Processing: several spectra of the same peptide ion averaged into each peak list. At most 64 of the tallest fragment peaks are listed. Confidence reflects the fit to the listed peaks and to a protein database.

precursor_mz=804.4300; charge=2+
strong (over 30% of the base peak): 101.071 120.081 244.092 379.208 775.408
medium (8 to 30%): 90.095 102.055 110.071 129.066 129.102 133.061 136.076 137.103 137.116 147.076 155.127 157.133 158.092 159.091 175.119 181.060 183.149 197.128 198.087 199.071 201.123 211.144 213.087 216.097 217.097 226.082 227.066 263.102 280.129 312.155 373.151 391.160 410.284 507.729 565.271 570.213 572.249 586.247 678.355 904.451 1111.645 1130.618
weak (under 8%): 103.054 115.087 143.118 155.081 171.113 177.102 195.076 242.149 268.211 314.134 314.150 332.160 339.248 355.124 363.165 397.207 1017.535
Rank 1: FN[+0.9840]QIGSLTETLAAIK[+0.9840]
Reliability: 0.55
Also possible: something else (0.45)
Identified fragments:
101.07: imm(Q)
102.06: imm(E)
120.08: imm(F)
263.10: b2
363.17: a3
373.15: b3-H2O
391.16: b3

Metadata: Organism of origin: Escherichia coli. Fragmentation was done with HCD.